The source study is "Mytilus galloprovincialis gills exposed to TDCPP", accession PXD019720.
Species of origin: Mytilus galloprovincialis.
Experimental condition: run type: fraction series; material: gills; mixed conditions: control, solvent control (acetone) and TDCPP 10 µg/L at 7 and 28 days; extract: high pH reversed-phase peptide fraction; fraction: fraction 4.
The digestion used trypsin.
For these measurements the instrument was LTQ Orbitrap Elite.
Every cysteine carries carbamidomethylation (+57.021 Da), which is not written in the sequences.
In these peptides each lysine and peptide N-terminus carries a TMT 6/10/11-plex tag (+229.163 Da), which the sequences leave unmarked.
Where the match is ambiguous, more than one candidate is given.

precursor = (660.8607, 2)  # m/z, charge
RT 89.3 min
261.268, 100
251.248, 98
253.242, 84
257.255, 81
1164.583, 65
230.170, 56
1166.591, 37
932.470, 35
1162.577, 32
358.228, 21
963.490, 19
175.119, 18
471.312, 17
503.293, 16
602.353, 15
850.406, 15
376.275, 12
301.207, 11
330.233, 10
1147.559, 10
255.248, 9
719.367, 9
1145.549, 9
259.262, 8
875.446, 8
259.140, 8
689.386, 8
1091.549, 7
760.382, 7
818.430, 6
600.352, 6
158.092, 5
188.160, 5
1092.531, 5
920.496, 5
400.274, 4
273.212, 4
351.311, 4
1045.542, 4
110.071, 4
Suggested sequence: QLMSEGGLTR 99%
Modified residues: only the fixed ones | Elemental formula: C52[13C]4H98N15[15N]O18S | Monoisotopic mass: 1319.7070 Da | Mass error: -0.1 ppm | Share of listed intensity explained: 30% | Bonds covered: 8 of 9 | Protein match: Uncharacterized protein (MGAL_10B059464, A0A8B6FYZ5) | Protein positions: 124-133 | Observed mass: 1319.707 Da | Order taken from the database: L8-T9
Explained peaks:
* 175.119 = y(1)
* 503.293 = y(5)
* 719.367 = y(7)
* 850.406 = y(8)
* 963.490 = y(9)
* 358.228 = b(1)
* 471.312 = b(2)
* 602.353 = b(3)
* 689.386 = b(4)
* 818.430 = b(5)
* 875.446 = b(6)
* 932.470 = b(7)
* 158.092 = y(1)-NH3
* 259.140 = y(2)-NH3
* 330.233 = a(1)
* 230.170 = intact tag